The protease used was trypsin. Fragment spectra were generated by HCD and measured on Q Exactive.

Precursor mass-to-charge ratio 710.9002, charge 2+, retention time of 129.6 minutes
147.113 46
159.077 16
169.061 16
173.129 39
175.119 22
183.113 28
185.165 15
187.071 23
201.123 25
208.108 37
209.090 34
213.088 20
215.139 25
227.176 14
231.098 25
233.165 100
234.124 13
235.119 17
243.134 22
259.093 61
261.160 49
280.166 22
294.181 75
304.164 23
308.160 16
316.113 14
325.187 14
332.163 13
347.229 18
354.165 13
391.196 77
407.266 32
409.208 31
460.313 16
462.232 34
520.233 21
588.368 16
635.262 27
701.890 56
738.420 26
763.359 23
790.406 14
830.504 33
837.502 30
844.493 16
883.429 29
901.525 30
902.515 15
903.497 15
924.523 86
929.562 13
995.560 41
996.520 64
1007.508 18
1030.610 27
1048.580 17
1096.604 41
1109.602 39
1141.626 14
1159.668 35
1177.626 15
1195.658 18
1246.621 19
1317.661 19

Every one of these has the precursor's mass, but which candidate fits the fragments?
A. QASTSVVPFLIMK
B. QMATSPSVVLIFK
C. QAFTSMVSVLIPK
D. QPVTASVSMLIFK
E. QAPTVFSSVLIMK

Choice D (QPVTASVSMLIFK). How many b and y ions does each candidate match? 1 for A, 3 for B, 2 for C, 8 for D and 2 for E.

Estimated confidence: 99%
What each peak is: 147.113 y1, 294.181 y2, 407.266 y3, 738.420 y6, 924.523 y8, 995.560 y9, 1096.604 y10, 325.187 b3, 208.108 b2-H2O, 209.090 b2-NH3, 308.160 b3-NH3, 409.208 b4-NH3, 883.429 b9-H2O, 996.520 b10-H2O, 1109.602 b11-H2O, 701.890 prec-H2O(2+), 332.163 int(SML)
Probably co-isolated: EGGGNNFYGEEMVHALEQLKDSEER, 4+, precursor 710.32. Ions: 175.119 y1, 187.071 b2, 520.233 y4, 635.262 y5, 763.359 y6, 1246.621 y10, 1317.661 y11